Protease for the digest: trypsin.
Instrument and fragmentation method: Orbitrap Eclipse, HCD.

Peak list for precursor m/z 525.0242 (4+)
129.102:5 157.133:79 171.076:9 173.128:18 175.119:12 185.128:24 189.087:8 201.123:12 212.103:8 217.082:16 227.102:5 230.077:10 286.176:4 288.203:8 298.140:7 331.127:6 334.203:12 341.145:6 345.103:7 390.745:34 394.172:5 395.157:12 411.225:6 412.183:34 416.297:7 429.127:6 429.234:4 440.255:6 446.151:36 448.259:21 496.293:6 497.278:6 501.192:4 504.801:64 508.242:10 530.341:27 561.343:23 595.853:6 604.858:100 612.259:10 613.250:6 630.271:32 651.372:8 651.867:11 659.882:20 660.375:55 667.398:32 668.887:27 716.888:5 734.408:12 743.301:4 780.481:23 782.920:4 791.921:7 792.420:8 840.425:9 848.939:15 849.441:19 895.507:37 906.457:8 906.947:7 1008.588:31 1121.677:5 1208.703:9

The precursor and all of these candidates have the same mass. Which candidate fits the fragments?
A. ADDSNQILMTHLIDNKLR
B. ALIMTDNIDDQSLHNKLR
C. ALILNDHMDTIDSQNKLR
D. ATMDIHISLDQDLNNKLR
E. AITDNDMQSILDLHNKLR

E, which is AITDNDMQSILDLHNKLR.

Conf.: 99%
What each peak is: [(175.119, "y1"), (288.203, "y2"), (416.297, "y3"), (530.341, "y4"), (667.398, "y5"), (334.203, "y5^2"), (780.481, "y6"), (390.745, "y6^2"), (895.507, "y7"), (448.259, "y7^2"), (1008.588, "y8"), (504.801, "y8^2"), (1121.677, "y9"), (561.343, "y9^2"), (1208.703, "y10"), (604.858, "y10^2"), (668.887, "y11^2"), (734.408, "y12^2"), (791.921, "y13^2"), (848.939, "y14^2"), (906.457, "y15^2"), (185.128, "b2"), (286.176, "b3"), (630.271, "b6"), (595.853, "y10-H2O^2"), (659.882, "y11-H2O^2"), (660.375, "y11-NH3^2"), (782.920, "y13-H2O^2"), (840.425, "y14-NH3^2"), (612.259, "b6-H2O"), (613.250, "b6-NH3"), (743.301, "b7-H2O"), (157.133, "a2"), (173.128, "int(SI-CO)"), (189.087, "int(TD-CO)"), (201.123, "int(SI)"), (217.082, "int(TD)"), (230.077, "int(DN)"), (331.127, "int(TDN)"), (345.103, "int(DND)"), (429.234, "int(SILD)"), (446.151, "int(TDND)"), (792.420, "y13^2+i"), (849.441, "y14^2+i")]